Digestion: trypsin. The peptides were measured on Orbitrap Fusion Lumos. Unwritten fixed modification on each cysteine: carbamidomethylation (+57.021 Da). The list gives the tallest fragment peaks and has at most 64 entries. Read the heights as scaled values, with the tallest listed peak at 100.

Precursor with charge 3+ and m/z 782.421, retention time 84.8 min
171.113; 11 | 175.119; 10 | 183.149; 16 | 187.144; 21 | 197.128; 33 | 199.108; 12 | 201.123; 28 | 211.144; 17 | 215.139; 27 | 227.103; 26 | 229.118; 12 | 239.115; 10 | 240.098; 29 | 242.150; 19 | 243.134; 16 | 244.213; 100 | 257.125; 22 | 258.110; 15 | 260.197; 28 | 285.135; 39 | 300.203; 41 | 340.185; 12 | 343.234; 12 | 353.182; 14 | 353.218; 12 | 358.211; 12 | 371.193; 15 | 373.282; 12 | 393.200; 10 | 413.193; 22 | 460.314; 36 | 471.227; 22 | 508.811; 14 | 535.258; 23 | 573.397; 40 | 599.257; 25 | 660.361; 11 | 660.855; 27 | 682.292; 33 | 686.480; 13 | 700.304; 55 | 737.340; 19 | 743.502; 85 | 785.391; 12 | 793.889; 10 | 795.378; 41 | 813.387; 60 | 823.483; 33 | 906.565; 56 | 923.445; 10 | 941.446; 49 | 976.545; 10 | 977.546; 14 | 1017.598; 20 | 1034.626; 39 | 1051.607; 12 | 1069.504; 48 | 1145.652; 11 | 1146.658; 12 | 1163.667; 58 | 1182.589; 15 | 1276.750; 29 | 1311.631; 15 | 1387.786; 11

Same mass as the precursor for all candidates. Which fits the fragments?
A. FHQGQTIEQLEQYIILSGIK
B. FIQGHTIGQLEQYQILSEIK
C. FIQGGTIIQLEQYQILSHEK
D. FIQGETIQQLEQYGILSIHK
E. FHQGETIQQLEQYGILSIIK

Choice E (FHQGETIQQLEQYGILSIIK).

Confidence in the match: near certain
Explained peaks:
- internal GI, 171.113
- y3^2, 187.144
- internal TI-H2O, 197.128
- internal LS, 201.123
- internal TI, 215.139
- internal EQ-H2O, 240.098
- internal IQ, 242.150
- internal LE, 243.134
- internal QQ, 257.125
- internal EQ, 258.110
- y2, 260.197
- b2, 285.135
- internal QLE-H2O, 353.182
- internal QLE, 371.193
- y3, 373.282
- b3, 413.193
- y4, 460.314
- b8^2, 471.227
- y9-H2O^2, 508.811
- b9^2, 535.258
- y5, 573.397
- b5, 599.257
- b6-H2O, 682.292
- y6, 686.480
- b6, 700.304
- y7, 743.502
- a7, 785.391
- b7-H2O, 795.378
- b7, 813.387
- y14^2, 823.483
- y8, 906.565
- b8-H2O, 923.445
- b8, 941.446
- y9-NH3, 1017.598
- y9, 1034.626
- b9, 1069.504
- y10-H2O, 1145.652
- y10-H2O+i, 1146.658
- y10, 1163.667
- b10, 1182.589
- y11, 1276.750
- b11, 1311.631
- y12-NH3, 1387.786